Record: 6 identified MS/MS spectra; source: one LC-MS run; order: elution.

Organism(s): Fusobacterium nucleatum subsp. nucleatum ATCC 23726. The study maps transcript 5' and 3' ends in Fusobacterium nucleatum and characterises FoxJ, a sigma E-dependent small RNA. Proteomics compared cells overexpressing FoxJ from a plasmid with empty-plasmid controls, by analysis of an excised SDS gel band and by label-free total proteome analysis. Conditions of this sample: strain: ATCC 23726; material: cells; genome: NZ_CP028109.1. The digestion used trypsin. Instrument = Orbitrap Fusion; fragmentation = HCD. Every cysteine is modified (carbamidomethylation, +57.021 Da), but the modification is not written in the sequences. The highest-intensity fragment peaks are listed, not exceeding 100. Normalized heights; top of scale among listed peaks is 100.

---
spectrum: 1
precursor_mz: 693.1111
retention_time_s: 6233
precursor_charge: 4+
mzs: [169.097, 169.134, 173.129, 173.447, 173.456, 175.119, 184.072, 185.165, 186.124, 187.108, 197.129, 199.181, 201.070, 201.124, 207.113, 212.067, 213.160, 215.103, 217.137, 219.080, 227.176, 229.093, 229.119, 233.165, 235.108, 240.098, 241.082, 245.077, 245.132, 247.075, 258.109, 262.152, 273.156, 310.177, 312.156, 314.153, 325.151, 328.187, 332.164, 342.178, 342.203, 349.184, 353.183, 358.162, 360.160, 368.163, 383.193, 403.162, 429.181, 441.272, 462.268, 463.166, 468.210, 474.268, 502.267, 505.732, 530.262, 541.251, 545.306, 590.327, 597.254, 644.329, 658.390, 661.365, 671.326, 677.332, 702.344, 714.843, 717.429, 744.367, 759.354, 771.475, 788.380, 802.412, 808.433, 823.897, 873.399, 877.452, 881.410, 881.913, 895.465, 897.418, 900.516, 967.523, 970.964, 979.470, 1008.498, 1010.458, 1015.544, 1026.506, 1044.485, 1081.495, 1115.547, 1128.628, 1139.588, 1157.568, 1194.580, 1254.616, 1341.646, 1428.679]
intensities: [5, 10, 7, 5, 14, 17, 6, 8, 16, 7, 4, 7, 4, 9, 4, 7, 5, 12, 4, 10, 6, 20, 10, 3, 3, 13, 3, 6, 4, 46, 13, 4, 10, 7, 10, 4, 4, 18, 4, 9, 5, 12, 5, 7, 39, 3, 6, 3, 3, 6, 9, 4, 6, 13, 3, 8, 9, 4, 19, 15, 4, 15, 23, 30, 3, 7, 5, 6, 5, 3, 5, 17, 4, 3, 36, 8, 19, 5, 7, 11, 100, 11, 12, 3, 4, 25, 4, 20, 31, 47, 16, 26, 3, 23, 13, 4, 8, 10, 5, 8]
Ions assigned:
* 175.119 = y(1)+ +R
* 644.329 = y(5)+
* 759.354 = y(6)+ +D
* 873.399 = y(7)+ +N
* 1010.458 = y(8)+ +H
* 505.732 = y(8)++
* 1081.495 = y(9)+ +A
* 541.251 = y(9)++
* 1194.580 = y(10)+ +I
* 1341.646 = y(11)+ +F
* 671.326 = y(11)++
* 1428.679 = y(12)+ +S
* 714.843 = y(12)++
* 788.380 = y(13)++ +F
* 823.897 = y(14)++ +A
* 881.410 = y(15)++ +D
* 979.470 = y(17)++ +PV
* 1115.547 = y(20)++ +SGK
* 215.103 = b(2)+ +VD
* 328.187 = b(3)+ +I
* 441.272 = b(4)+ +L
* 314.153 = y(5)-NH3++
* 970.964 = y(17)-NH3++
* 310.177 = b(3)-H2O+
* 187.108 = a(2)+
* 273.156 = int(SGK)
* 312.156 = int(PVD)
* 342.203 = int(DIL)
* 383.193 = int(PVDA)
* 530.262 = int(PVDAF)
* 881.913 = y(15)++ isotope
Proposed peptides:
  VDILVSGKPVDAFSFIAHNDNAFHR, confident

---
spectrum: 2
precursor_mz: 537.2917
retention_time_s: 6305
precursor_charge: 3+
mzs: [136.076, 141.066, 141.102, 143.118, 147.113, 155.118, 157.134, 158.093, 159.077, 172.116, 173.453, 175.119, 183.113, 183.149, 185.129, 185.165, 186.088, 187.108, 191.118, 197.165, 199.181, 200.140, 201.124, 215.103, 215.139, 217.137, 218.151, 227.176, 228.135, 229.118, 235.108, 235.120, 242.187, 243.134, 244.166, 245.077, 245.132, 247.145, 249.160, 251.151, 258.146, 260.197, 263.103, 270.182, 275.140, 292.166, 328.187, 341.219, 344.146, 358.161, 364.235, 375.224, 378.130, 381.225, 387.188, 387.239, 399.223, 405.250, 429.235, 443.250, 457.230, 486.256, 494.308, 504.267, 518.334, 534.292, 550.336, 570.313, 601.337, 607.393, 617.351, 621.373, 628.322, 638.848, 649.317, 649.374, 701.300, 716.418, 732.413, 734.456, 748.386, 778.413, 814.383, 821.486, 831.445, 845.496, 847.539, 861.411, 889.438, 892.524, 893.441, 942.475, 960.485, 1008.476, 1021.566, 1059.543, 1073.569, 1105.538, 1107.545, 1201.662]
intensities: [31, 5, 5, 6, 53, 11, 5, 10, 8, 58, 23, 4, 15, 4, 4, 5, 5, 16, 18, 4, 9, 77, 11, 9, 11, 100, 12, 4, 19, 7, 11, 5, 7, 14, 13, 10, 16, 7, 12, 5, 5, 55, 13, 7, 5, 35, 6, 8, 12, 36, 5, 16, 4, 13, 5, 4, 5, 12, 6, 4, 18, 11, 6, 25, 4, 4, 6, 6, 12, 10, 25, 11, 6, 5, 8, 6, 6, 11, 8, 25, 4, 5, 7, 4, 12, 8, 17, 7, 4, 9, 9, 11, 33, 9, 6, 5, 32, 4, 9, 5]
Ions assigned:
* 147.113 = y(1)+ +K
* 244.166 = y(2)+ +P
* 381.225 = y(3)+ +H
* 191.118 = y(3)++
* 494.308 = y(4)+ +I
* 607.393 = y(5)+ +L
* 821.486 = y(7)+ +DV
* 892.524 = y(8)+ +A
* 1021.566 = y(9)+ +E
* 228.135 = b(2)+ +NI
* 200.140 = a(2)+
Proposed peptides:
  NIFDVEADVLIHPK, confident
Another precursor seems to contribute: MIYKIEDVLEDIK, charge 3, m/z 536.96; its peaks: b(2)+ 245.132, y(2)+ 260.197, y(3)+ 375.224, y(4)+ 504.267, y(5)+ 617.351, b(5)+ 649.374, y(6)+ 716.418, b(6)+ 778.413, y(7)+ 831.445, b(7)+ 893.441, y(8)+ 960.485, y(9)+ 1073.569, y(10)+ 1201.662

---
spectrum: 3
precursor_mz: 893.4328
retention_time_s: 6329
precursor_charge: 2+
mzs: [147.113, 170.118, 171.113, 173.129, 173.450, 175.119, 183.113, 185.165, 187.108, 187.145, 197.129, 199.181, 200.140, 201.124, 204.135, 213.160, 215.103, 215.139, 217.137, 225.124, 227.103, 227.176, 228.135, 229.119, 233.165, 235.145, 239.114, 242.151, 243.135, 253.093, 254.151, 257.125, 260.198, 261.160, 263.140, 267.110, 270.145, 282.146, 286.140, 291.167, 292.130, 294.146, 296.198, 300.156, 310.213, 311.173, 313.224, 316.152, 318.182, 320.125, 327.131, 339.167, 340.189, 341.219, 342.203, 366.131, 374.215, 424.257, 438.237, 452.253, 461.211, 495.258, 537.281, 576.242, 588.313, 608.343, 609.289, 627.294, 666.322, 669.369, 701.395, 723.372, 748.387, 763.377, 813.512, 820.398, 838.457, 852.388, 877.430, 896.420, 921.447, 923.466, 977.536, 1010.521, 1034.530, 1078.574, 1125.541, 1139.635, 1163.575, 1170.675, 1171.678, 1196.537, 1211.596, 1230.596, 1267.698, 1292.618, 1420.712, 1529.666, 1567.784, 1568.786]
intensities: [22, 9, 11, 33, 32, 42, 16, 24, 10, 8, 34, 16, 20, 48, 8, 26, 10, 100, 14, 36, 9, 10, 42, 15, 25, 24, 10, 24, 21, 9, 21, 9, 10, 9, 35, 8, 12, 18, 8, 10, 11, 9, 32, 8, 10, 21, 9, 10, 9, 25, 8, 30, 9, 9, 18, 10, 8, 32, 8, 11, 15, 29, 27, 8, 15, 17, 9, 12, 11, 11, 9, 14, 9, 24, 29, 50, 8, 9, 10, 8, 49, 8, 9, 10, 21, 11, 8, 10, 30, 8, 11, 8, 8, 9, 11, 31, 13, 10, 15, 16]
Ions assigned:
* 147.113 = y(1)+ +K
* 291.167 = y(3)+ +GS
* 438.237 = y(4)+ +F
* 495.258 = y(5)+ +G
* 608.343 = y(6)+ +I
* 723.372 = y(7)+ +D
* 1010.521 = y(10)+ +SSL
* 1125.541 = y(11)+ +D
* 201.124 = b(2)+ +IS
* 183.113 = b(2)-H2O+
* 296.198 = b(3)-H2O+
* 173.129 = a(2)+
Proposed peptides:
  ISLMSEDSSLDIGFGSK, fairly confident

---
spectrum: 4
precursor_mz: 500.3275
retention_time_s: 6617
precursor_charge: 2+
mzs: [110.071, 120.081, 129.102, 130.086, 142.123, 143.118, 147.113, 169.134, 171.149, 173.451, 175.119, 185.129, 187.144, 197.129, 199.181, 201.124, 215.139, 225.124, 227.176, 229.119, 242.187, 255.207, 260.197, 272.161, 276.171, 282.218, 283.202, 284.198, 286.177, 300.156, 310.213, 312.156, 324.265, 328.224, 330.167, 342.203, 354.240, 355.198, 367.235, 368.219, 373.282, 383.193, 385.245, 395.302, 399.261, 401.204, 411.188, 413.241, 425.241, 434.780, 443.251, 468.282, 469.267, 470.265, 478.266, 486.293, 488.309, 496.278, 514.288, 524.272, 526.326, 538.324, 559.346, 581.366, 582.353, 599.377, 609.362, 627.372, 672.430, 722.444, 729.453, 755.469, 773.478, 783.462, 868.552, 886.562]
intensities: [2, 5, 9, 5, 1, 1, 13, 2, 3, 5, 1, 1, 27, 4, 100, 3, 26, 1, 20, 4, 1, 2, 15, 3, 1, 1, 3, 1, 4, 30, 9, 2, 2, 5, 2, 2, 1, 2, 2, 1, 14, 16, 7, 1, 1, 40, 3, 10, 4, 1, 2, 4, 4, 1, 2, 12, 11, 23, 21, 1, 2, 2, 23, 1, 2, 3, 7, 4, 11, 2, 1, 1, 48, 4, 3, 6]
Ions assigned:
* 147.113 = y(1)+ +K
* 260.197 = y(2)+ +I
* 373.282 = y(3)+ +L
* 488.309 = y(4)+ +D
* 559.346 = y(5)+ +A
* 672.430 = y(6)+ +I
* 773.478 = y(7)+ +T
* 886.562 = y(8)+ +I
* 227.176 = b(2)+ +II
* 328.224 = b(3)+ +T
* 627.372 = b(6)+ +IAD
* 129.102 = y(1)-H2O+
* 130.086 = y(1)-NH3+
* 242.187 = y(2)-H2O+
* 755.469 = y(7)-H2O+
* 868.552 = y(8)-H2O+
* 434.780 = y(8)-H2O++
* 310.213 = b(3)-H2O+
* 609.362 = b(6)-H2O+
* 722.444 = b(7)-H2O+
* 199.181 = a(2)+
* 599.377 = a(6)+
* 185.129 = int(IA)
* 187.144 = int(IT-CO)
* 197.129 = int(IT-H2O)
* 201.124 = int(DL-CO)
* 215.139 = int(IT)
* 229.119 = int(DL)
* 286.177 = int(TIA)
* 300.156 = int(IAD)
* 342.203 = int(DLI)
* 399.261 = int(ITIA)
* 401.204 = int(TIAD)
* 413.241 = int(IADL)
Proposed peptides:
  IITIADLIK, confident

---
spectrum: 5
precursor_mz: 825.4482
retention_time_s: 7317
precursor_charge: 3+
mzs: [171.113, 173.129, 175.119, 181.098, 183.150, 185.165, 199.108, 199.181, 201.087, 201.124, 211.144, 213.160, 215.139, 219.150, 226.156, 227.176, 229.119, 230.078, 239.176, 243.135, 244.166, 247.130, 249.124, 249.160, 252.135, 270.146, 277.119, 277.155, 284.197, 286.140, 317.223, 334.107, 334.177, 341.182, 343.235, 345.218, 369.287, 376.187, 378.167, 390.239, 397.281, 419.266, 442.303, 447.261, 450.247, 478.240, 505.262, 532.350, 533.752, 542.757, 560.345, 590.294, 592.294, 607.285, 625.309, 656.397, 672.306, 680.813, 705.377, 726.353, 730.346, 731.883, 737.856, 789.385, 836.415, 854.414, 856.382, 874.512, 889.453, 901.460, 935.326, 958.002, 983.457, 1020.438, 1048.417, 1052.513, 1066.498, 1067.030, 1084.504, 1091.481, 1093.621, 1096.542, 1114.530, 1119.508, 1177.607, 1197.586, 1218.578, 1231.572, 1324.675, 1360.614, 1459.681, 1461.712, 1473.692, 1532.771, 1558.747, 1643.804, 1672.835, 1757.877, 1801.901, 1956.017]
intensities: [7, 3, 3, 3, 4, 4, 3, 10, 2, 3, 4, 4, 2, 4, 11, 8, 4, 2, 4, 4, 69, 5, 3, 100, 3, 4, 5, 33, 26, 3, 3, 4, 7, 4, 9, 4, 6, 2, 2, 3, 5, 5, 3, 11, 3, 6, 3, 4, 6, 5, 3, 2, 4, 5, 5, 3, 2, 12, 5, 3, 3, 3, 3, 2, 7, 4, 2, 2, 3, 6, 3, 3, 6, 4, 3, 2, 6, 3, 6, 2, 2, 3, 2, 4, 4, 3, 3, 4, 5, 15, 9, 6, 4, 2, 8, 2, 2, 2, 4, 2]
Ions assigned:
* 244.166 = y(2)+ +PK
* 343.235 = y(3)+ +V
* 442.303 = y(4)+ +V
* 1177.607 = y(10)+
* 1324.675 = y(11)+ +F
* 1532.771 = y(13)+ +AH
* 1801.901 = y(16)+ +PTA
* 901.460 = y(16)++
* 958.002 = y(17)++ +L
* 277.155 = b(2)+ +YI
* 390.239 = b(3)+ +L
* 447.261 = b(4)+ +G
* 560.345 = b(5)+ +I
* 226.156 = y(2)-H2O+
* 249.160 = a(2)+
* 419.266 = a(4)+
* 532.350 = a(5)+
* 171.113 = int(LG)
* 181.098 = int(PT-H2O)
* 183.150 = int(LP-CO)
* 199.108 = int(PT)
* 199.181 = int(IL-CO)
* 201.124 = int(EV-CO)
* 211.144 = int(LP)
* 227.176 = int(IL)
* 229.119 = int(EV)
* 249.124 = int(FT)
* 252.135 = int(PTA-H2O)
* 270.146 = int(PTA)
* 277.119 = int(FE)
* 284.197 = int(ILG)
* 341.182 = int(PTAA)
* 376.187 = int(FEV)
* 378.167 = int(ETF)
* 397.281 = int(ILGI)
* 478.240 = int(PTAAH)
* 625.309 = int(PTAAHF)
Proposed peptides:
  YILGILPTAAHFTQETFEVVPK, confident

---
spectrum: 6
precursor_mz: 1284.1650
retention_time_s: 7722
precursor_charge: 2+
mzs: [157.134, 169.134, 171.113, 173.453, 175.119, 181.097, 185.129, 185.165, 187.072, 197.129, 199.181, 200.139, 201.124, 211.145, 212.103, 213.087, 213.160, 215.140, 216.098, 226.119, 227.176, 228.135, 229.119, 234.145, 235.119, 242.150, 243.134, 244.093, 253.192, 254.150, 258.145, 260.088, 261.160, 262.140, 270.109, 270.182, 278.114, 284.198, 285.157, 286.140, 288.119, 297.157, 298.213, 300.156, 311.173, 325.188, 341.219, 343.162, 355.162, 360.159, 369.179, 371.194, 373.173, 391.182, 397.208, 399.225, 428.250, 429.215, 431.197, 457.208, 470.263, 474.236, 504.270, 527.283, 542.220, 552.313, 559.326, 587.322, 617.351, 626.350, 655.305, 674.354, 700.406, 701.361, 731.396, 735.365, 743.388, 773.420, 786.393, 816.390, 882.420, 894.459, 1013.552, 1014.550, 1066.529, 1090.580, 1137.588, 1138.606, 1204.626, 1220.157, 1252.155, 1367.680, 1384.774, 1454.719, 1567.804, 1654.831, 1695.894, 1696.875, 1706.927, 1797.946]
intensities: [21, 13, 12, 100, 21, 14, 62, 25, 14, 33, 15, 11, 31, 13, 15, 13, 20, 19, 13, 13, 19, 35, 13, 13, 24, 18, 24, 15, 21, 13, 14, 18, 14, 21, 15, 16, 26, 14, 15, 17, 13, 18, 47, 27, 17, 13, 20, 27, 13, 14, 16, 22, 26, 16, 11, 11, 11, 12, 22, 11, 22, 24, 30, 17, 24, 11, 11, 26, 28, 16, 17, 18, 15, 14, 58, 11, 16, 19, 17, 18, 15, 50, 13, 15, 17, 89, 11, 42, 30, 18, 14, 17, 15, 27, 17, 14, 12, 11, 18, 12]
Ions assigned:
* 262.140 = y(2)+ +DK
* 391.182 = y(3)+ +E
* 504.270 = y(4)+ +L
* 617.351 = y(5)+ +L
* 731.396 = y(6)+ +N
* 894.459 = y(7)+ +Y
* 1090.580 = y(9)+ +PV
* 1204.626 = y(10)+ +N
* 1367.680 = y(11)+ +Y
* 1454.719 = y(12)+ +S
* 1567.804 = y(13)+ +L
* 185.129 = b(2)+ +LA
* 298.213 = b(3)+ +I
* 373.173 = y(3)-H2O+
* 157.134 = a(2)+
* 242.150 = int(GAL)
* 270.109 = int(GET-H2O)
* 270.182 = int(IVG)
* 284.198 = int(AIV)
* 286.140 = int(VGE)
* 288.119 = int(GET)
* 311.173 = int(NPV)
* 341.219 = int(NLL)
* 399.225 = int(IVGE)
* 470.263 = int(NLLE)
* 474.236 = int(YNPV)
* 587.322 = int(PVYNL)
* 700.406 = int(PVYNLL)
Proposed peptides:
  LAIVGETGMGALSYNPVYNLLEDK, fairly confident